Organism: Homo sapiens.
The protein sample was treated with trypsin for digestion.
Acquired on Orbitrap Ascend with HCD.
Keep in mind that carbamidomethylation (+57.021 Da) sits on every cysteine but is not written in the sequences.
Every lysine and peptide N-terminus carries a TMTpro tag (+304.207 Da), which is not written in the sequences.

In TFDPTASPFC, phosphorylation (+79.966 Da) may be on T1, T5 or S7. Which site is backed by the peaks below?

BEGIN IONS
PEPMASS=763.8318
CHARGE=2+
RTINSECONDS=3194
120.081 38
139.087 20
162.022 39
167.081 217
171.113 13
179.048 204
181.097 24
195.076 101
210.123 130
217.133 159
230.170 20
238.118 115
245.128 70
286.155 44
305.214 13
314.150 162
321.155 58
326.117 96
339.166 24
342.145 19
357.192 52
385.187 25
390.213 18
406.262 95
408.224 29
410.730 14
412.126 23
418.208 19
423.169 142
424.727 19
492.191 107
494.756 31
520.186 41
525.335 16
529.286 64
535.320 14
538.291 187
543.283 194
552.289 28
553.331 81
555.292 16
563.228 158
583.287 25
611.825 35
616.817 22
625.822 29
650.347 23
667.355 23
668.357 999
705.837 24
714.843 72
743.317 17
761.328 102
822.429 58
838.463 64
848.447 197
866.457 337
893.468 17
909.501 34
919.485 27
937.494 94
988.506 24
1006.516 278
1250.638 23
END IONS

The site is S7: TFDPTAS(ph)PFC. b5 at 866.457 and b6 at 937.494 can be explained by S7 but not by T5. Ion(s) b1 at 406.262, b3 at 668.357 and b5 at 866.457: match for S7, no match for T1.

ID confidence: confident, 99%
Assignments: y1 (179.048), y2 (326.117), y3 (423.169), b1 (406.262), b2 (553.331), b3 (668.357), b5 (866.457), b6 (937.494), y4-H3PO4 (492.191), y5-H3PO4 (563.228), y7-H3PO4 (761.328), b2-H2O (535.320), b3-H2O (650.347), b5-H2O (848.447), b6-H2O (919.485), b7-H3PO4 (1006.516), b9-H3PO4 (1250.638), a2 (525.335), a5 (838.463), a6 (909.501), prec-H3PO4 2+ (714.843), internal PF-CO (217.133), internal PF (245.128), internal S(ph)PF (412.126), immonium F (120.081), whole tag (305.214)